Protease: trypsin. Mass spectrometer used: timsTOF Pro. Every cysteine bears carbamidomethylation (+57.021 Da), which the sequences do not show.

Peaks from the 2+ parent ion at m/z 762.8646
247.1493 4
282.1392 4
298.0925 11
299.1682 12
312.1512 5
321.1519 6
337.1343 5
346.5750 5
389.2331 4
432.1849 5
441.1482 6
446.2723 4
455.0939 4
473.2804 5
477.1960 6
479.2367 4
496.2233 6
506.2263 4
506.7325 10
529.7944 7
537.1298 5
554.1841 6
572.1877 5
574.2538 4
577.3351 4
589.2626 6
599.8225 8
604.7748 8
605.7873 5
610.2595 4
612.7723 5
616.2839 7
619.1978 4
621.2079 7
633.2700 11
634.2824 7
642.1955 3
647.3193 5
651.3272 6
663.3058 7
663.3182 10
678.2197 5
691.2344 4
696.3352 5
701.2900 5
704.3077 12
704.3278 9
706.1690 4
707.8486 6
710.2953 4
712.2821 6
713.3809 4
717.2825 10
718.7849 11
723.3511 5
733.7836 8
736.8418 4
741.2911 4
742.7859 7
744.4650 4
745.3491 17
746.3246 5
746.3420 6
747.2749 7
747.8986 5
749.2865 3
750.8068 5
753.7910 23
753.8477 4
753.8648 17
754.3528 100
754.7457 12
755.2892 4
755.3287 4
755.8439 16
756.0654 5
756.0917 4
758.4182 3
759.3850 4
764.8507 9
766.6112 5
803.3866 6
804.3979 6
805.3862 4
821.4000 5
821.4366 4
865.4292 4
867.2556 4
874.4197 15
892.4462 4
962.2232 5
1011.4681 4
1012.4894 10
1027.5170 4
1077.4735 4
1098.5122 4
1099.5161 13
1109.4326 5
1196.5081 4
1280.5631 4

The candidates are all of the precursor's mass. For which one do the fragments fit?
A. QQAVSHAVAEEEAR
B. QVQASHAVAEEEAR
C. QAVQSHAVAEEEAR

C: QAVQSHAVAEEEAR. b and y ions matched: 8 for A, 8 for B and 10 for C.

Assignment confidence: confident
Marked peaks: 282.1392: b3-NH3; 299.1682: b3; 604.7748: y11-H2O++; 633.2700: y5; 634.2824: b6-NH3; 651.3272: b6; 663.3182: y12++; 704.3278: y6; 753.8648: precursor-H2O++; 754.3528: precursor-NH3++; 803.3866: y7; 804.3979: b8-NH3; 821.4366: b8; 874.4197: y8; 892.4462: b9; 1011.4681: y9; 1098.5122: y10